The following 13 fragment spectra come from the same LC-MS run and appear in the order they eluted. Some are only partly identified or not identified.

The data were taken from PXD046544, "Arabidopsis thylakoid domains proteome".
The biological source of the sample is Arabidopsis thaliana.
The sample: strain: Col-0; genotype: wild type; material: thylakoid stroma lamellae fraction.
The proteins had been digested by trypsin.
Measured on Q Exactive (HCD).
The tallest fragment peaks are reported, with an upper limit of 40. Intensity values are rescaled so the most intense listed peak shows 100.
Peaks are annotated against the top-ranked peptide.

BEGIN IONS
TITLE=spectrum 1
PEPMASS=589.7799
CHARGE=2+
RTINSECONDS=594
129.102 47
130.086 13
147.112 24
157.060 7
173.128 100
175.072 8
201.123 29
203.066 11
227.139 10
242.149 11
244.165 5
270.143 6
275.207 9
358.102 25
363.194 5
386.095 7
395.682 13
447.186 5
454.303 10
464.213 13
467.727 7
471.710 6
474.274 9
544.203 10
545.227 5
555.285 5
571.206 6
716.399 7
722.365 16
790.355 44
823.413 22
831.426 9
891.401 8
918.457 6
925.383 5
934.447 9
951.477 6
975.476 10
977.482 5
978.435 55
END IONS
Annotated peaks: [(147.112, "y1"), (790.355, "y7"), (395.682, "y7 2+"), (891.401, "y8"), (978.435, "y9"), (201.123, "b2"), (129.102, "y1-H2O"), (130.086, "y1-NH3"), (270.143, "b3-H2O"), (173.128, "a2")]
Leading candidate: SISTPNSETDK
Certainty: firm, 99%
Monoisotopic mass: 1177.5463 Da; Bonds covered: 4 of 10; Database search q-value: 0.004; Precursor neutral mass: 1177.545 Da

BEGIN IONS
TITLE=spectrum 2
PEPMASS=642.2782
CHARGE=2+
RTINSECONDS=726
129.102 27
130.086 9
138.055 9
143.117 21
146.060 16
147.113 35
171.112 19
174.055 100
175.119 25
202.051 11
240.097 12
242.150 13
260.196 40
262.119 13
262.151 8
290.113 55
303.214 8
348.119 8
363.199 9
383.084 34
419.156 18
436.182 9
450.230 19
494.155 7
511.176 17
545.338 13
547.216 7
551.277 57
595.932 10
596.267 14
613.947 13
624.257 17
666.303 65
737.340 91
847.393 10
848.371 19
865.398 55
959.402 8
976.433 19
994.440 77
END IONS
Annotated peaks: [(175.119, "y1"), (262.151, "y2"), (363.199, "y3"), (450.230, "y4"), (551.277, "y5"), (666.303, "y6"), (737.340, "y7"), (865.398, "y8"), (994.440, "y9"), (290.113, "b2"), (419.156, "b3"), (547.216, "b4"), (847.393, "y8-H2O"), (848.371, "y8-NH3"), (976.433, "y9-H2O"), (262.119, "a2"), (348.119, "internal-W[Dioxidation]E")]
Leading candidate: AW[Dioxidation]EQADTSTSR
Certainty: good, 90%
Monoisotopic mass: 1282.5426 Da; Bonds covered: 9 of 10; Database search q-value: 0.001; Precursor neutral mass: 1282.542 Da

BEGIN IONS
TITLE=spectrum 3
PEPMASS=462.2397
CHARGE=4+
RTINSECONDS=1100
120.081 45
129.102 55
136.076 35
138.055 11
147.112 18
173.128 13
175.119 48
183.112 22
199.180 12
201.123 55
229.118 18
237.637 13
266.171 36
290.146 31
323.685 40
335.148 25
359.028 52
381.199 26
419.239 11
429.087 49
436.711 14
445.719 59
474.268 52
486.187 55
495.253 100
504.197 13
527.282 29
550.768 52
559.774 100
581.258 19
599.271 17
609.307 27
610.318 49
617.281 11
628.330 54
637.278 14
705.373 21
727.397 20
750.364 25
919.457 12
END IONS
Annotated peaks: [(175.119, "y1"), (266.171, "y4 2+"), (323.685, "y5 2+"), (381.199, "y6 2+"), (445.719, "y7 2+"), (495.253, "y8 2+"), (559.774, "y9 2+"), (609.307, "y10 2+"), (527.282, "b5"), (628.330, "b6"), (727.397, "b7"), (436.711, "y7-H2O 2+"), (550.768, "y9-H2O 2+"), (610.318, "b6-H2O"), (173.128, "internal-TV-CO"), (183.112, "internal-TV-H2O"), (201.123, "internal-TV"), (229.118, "internal-VE")]
Leading candidate: KPETATVEVEDDSIRR at M+1
Certainty: firm, 99%
Monoisotopic mass: 1843.9276 Da; Bonds covered: 9 of 15; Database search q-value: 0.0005; Precursor neutral mass: 1844.930 Da (M+1 peak)

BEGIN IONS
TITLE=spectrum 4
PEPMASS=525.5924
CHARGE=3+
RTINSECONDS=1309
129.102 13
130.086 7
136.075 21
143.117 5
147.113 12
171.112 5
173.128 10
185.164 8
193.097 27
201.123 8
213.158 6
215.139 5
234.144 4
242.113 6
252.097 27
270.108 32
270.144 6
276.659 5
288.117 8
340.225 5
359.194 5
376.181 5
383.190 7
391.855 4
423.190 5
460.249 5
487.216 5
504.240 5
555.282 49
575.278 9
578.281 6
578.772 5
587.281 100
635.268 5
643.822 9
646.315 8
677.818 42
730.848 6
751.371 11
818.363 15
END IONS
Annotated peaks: [(147.113, "y1"), (376.181, "y3"), (504.240, "y4"), (575.278, "y5"), (646.315, "y6"), (818.363, "y8"), (730.848, "y14 2+"), (213.158, "b2"), (129.102, "y1-H2O"), (130.086, "y1-NH3"), (487.216, "y4-NH3"), (185.164, "a2")]
Leading candidate: IVVNC[Carbamidomethyl]GIGDAAQNDK at M+1
Certainty: firm, 98%
Monoisotopic mass: 1572.7566 Da; Bonds covered: 8 of 14; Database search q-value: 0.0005; Precursor neutral mass: 1573.755 Da (M+1 peak)

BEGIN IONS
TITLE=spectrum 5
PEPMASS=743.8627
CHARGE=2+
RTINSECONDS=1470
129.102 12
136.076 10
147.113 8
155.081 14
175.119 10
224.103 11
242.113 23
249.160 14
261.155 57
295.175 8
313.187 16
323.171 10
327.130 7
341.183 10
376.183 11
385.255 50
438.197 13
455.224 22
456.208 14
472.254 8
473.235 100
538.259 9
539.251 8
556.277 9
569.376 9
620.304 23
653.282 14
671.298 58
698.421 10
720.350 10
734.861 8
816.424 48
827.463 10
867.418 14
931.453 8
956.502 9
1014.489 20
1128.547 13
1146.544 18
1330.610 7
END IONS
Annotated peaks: [(147.113, "y1"), (261.155, "y2"), (376.183, "y3"), (473.235, "y4"), (620.304, "y5"), (816.424, "y7"), (931.453, "y8"), (1146.544, "y10"), (155.081, "b2"), (242.113, "b3"), (341.183, "b4"), (455.224, "b5"), (556.277, "b6"), (671.298, "b7"), (867.418, "b9"), (1014.489, "b10"), (129.102, "y1-H2O"), (456.208, "y4-NH3"), (224.103, "b3-H2O"), (323.171, "b4-H2O"), (438.197, "b5-NH3"), (538.259, "b6-H2O"), (653.282, "b7-H2O"), (313.187, "a4"), (734.861, "parent-H2O 2+"), (327.130, "internal-PN[Deamidated]N")]
Leading candidate: PGSVNTDPVFPN[Deamidated]NK
Certainty: good, 85%
Not ruled out: PGSVNTDPVFPNN[Deamidated]K [speculative, 15%]
Positional isomers that this scan does not fully resolve.
Monoisotopic mass: 1485.7100 Da; Bonds covered: 11 of 13; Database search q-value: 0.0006; Precursor neutral mass: 1485.711 Da

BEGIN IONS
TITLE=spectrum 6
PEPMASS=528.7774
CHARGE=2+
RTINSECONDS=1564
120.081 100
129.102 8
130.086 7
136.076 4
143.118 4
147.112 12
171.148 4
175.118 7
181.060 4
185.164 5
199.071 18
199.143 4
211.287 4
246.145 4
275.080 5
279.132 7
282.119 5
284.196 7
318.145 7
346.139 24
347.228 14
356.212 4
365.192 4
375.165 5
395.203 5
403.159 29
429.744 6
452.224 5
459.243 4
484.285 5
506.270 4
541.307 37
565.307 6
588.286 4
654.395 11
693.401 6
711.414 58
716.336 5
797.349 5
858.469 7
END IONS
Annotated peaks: [(147.112, "y1"), (347.228, "y3"), (484.285, "y4"), (541.307, "y5"), (654.395, "y6"), (711.414, "y7"), (356.212, "y7 2+"), (858.469, "y8"), (429.744, "y8 2+"), (199.071, "b2"), (346.139, "b3"), (403.159, "b4"), (797.349, "b8"), (129.102, "y1-H2O"), (130.086, "y1-NH3"), (693.401, "y7-H2O"), (181.060, "b2-H2O"), (318.145, "a3"), (375.165, "a4"), (282.119, "internal-GHS"), (365.192, "internal-GIGH"), (395.203, "internal-IGHS"), (120.081, "F immonium")]
Leading candidate: TN[Ammonia-loss]FGIGHSIK
Certainty: fair, 75%
Precursor neutral mass: 1055.540 Da

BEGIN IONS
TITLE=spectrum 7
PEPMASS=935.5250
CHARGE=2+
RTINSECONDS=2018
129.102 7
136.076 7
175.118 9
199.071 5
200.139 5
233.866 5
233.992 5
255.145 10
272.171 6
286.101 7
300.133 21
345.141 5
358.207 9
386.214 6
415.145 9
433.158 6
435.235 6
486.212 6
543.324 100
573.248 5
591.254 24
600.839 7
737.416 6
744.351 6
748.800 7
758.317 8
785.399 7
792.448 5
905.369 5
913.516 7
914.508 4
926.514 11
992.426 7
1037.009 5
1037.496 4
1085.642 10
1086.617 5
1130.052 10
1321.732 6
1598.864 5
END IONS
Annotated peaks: [(175.118, "y1"), (272.171, "y2"), (1085.642, "y10"), (543.324, "y10 2+"), (600.839, "y11 2+"), (785.399, "b8"), (1598.864, "b16"), (255.145, "y2-NH3"), (926.514, "parent-H2O 2+")]
Leading candidate: LSSPATLN[Deamidated]SRVATVSLPR
Certainty: tentative, 60%
Precursor neutral mass: 1869.035 Da

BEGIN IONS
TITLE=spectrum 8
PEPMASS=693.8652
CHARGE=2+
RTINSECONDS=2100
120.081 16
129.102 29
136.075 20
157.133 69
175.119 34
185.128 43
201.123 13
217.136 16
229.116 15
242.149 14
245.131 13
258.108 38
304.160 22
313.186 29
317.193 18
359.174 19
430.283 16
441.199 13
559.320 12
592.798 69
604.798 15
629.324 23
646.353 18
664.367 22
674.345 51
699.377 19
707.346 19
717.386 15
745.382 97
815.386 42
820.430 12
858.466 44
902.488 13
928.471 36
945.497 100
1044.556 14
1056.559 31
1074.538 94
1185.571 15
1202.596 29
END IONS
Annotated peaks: [(175.119, "y1"), (317.193, "y3"), (559.320, "y5"), (674.345, "y6"), (745.382, "y7"), (858.466, "y8"), (945.497, "y9"), (1074.538, "y10"), (1202.596, "y11"), (185.128, "b2"), (313.186, "b3"), (928.471, "y9-NH3"), (1185.571, "y11-NH3"), (592.798, "y11-H2O 2+"), (157.133, "a2"), (201.123, "internal-SL"), (242.149, "internal-LQ"), (258.108, "internal-QE")]
Leading candidate: ALQESLAS[Formyl]ELAAR
Certainty: good, 90%
Monoisotopic mass: 1385.7151 Da; Bonds covered: 9 of 12; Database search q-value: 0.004; Precursor neutral mass: 1385.716 Da

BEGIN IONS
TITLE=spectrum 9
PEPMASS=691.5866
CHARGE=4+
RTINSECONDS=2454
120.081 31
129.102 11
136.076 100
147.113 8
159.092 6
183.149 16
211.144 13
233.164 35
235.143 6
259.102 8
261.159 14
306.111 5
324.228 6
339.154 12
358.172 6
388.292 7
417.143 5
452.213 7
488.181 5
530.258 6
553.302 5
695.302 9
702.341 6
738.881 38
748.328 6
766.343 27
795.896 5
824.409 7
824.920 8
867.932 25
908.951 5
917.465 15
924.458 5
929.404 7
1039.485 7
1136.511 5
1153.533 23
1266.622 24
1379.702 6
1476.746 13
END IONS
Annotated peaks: [(147.113, "y1"), (388.292, "y3"), (924.458, "y7"), (1039.485, "y8"), (1153.533, "y9"), (1266.622, "y10"), (1379.702, "y11"), (1476.746, "y12"), (738.881, "y12 2+"), (795.896, "y13 2+"), (824.409, "y14 2+"), (867.932, "y15 2+"), (917.465, "y16 2+"), (261.159, "b2"), (695.302, "b6"), (766.343, "b7"), (929.404, "b8"), (129.102, "y1-H2O"), (1136.511, "y9-NH3"), (908.951, "y16-NH3 2+"), (530.258, "b5-H2O"), (702.341, "b7-CH4SO"), (748.328, "b7-H2O"), (233.164, "a2"), (183.149, "internal-PI-CO"), (211.144, "internal-PI"), (259.102, "internal-SGN"), (306.111, "internal-ASM[Oxidation]"), (324.228, "internal-PIL"), (358.172, "internal-VSGN"), (120.081, "F immonium"), (136.076, "Y immonium")]
Leading candidate: FLEASM[Oxidation]AYVSGNPILNDEEYDKLK at M+1
Certainty: firm, 99%
Monoisotopic mass: 2761.3157 Da; Bonds covered: 15 of 23; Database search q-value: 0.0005; Precursor neutral mass: 2762.317 Da (M+1 peak)

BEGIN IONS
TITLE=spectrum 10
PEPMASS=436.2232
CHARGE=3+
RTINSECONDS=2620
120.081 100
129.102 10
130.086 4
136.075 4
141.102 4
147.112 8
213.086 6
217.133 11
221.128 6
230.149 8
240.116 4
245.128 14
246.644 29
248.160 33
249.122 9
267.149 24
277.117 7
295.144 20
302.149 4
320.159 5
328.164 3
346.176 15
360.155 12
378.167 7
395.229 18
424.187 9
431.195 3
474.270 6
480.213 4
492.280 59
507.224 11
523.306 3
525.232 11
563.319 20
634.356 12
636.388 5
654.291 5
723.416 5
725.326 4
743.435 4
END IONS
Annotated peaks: [(147.112, "y1"), (248.160, "y2"), (395.229, "y3"), (492.280, "y4"), (246.644, "y4 2+"), (563.319, "y5"), (634.356, "y6"), (295.144, "b2"), (424.187, "b3"), (525.232, "b4"), (129.102, "y1-H2O"), (130.086, "y1-NH3"), (230.149, "y2-H2O"), (474.270, "y4-H2O"), (507.224, "b4-H2O"), (654.291, "b5-H2O"), (725.326, "b6-H2O"), (267.149, "a2"), (217.133, "internal-PF-CO"), (221.128, "internal-TF-CO"), (245.128, "internal-PF"), (249.122, "internal-TF"), (277.117, "internal-FE"), (302.149, "internal-TFA-H2O"), (320.159, "internal-TFA"), (328.164, "internal-PFT-H2O"), (346.176, "internal-PFT"), (360.155, "internal-FET-H2O"), (378.167, "internal-FET"), (120.081, "F immonium")]
Leading candidate: FFETFAAPFTK at M+1
Certainty: firm, 99%
Monoisotopic mass: 1304.6441 Da; Bonds covered: 9 of 10; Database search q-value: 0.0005; Precursor neutral mass: 1305.648 Da (M+1 peak)

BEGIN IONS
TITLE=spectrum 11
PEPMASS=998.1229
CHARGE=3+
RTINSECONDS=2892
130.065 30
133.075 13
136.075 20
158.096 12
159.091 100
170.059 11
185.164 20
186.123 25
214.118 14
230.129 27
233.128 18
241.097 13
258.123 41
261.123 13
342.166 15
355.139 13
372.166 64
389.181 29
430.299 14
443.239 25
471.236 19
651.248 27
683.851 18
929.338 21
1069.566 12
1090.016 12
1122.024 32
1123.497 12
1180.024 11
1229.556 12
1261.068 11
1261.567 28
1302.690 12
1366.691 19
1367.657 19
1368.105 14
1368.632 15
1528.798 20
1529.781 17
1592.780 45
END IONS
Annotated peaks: [(430.299, "y4"), (1069.566, "y9"), (1366.691, "y12"), (683.851, "y12 2+"), (1592.780, "y14"), (1122.024, "y19 2+"), (1261.068, "y21 2+"), (258.123, "b2"), (372.166, "b3"), (471.236, "b4"), (1302.690, "y12-CH4SO"), (1528.798, "y14-CH4SO"), (1090.016, "y19-CH4SO 2+"), (355.139, "b3-NH3"), (230.129, "a2"), (443.239, "a4"), (186.123, "internal-NV-CO"), (214.118, "internal-NV"), (651.248, "internal-PDDHW"), (136.075, "Y immonium"), (159.091, "W immonium"), (1261.567, "y21 2+ M+1")]
Leading candidate: WANVYDPDDHWPEPAEYTDM[Oxidation]IGLLK at M+1
Certainty: good, 90%
Monoisotopic mass: 2990.3433 Da; Bonds covered: 8 of 24; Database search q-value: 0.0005; Precursor neutral mass: 2991.347 Da (M+1 peak)

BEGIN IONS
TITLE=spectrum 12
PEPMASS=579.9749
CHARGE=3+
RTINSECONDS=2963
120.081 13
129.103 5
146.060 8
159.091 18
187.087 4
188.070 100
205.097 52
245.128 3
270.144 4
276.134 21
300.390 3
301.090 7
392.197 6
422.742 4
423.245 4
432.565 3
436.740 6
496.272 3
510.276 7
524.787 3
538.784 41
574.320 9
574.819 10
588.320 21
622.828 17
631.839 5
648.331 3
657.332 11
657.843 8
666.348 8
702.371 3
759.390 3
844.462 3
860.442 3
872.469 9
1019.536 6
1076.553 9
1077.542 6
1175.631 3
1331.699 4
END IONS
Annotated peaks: [(205.097, "y1"), (276.134, "y2"), (702.371, "b6"), (759.390, "b7"), (872.469, "b8"), (436.740, "b8 2+"), (1019.536, "b9"), (510.276, "b9 2+"), (1076.553, "b10"), (538.784, "b10 2+"), (1175.631, "b11"), (588.320, "b11 2+"), (631.839, "b12 2+"), (187.087, "y1-H2O"), (622.828, "b12-H2O 2+"), (1331.699, "b13-H2O"), (666.348, "b13-H2O 2+"), (120.081, "F immonium"), (159.091, "W immonium")]
Leading candidate: LNHHLSGLFGVSSLAW
Certainty: firm, 99%
Monoisotopic mass: 1736.8998 Da; Bonds covered: 9 of 15; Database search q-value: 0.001; Precursor neutral mass: 1736.903 Da

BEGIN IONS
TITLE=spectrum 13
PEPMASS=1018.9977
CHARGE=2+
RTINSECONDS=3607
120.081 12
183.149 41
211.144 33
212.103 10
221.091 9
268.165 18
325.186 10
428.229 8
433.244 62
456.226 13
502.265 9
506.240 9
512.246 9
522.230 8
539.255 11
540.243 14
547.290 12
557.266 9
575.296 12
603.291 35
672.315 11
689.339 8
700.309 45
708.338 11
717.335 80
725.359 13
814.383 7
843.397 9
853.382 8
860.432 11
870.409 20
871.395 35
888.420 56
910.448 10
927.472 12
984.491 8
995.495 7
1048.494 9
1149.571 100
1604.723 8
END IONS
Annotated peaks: [(433.244, "y4"), (547.290, "y5"), (995.495, "y9"), (1149.571, "y11"), (557.266, "b7"), (725.359, "b9"), (888.420, "b10"), (539.255, "b7-H2O"), (540.243, "b7-NH3"), (708.338, "b9-NH3"), (870.409, "b10-H2O"), (871.395, "b10-NH3"), (183.149, "internal-PL-CO"), (211.144, "internal-PL"), (212.103, "internal-NP"), (268.165, "internal-PLG"), (325.186, "internal-NPL"), (456.226, "internal-PGGPF"), (506.240, "internal-PFFN"), (603.291, "internal-PFFNP"), (120.081, "F immonium")]
Leading candidate: GLAGSGNPAYPGGPFFNPLGF
Certainty: good, 90%
Monoisotopic mass: 2035.9792 Da; Bonds covered: 6 of 20; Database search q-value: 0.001; Precursor neutral mass: 2035.981 Da